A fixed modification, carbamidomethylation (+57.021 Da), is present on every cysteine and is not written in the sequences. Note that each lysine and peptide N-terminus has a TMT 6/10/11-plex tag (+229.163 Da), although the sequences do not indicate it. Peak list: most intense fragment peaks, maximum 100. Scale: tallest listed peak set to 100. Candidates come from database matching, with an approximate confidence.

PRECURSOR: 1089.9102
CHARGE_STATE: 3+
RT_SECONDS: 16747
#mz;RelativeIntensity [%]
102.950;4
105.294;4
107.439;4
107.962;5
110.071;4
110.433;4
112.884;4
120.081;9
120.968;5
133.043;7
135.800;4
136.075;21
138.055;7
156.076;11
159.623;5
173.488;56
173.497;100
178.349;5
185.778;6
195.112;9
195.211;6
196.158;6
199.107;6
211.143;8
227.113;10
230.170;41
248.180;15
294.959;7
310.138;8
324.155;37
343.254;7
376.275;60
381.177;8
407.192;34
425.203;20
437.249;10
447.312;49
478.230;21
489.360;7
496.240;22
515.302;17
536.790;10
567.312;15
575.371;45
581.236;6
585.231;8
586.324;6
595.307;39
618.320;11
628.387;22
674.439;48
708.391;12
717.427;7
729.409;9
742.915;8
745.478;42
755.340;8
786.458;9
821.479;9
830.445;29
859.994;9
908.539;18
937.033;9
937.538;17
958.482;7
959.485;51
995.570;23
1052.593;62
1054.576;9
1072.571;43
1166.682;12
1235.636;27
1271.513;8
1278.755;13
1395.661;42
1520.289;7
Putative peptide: DGILSDEIYCPPETAVLLGSYAVQAK (99%)
Chemical formula: C141[13C]8H237N31[15N]2O46S | Precursor mass error: -1.9 ppm | Matched intensity: 59% | Bond coverage: 16 of 25 | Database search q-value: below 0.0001 | Residues the ladder does not order: D1-I3, S5-D6, P11-V16
Assignments: [(133.04, "Imm-C(cam)"), (136.08, "Imm-Y"), (195.11, "PP internal"), (230.17, "tag ion"), (324.16, "PPE internal"), (376.28, "y1"), (425.20, "PPET internal"), (447.31, "y2"), (496.24, "PPETA internal"), (515.30, "b3"), (575.37, "y3"), (595.31, "PPETAV internal"), (628.39, "b4"), (674.44, "y4"), (745.48, "y5"), (830.45, "b6"), (908.54, "y6"), (937.03, "y16 2+"), (937.54, "y16 2+ M+1"), (959.49, "b7"), (995.57, "y7"), (1052.59, "y8"), (1072.57, "b8"), (1235.64, "b9"), (1278.76, "y10"), (1395.66, "b10")]

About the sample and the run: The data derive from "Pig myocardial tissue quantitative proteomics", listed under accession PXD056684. The specimen is from Sus scrofa domesticus. Digestion: trypsin. Spectra were acquired by HCD fragmentation; the instrument was Orbitrap Fusion.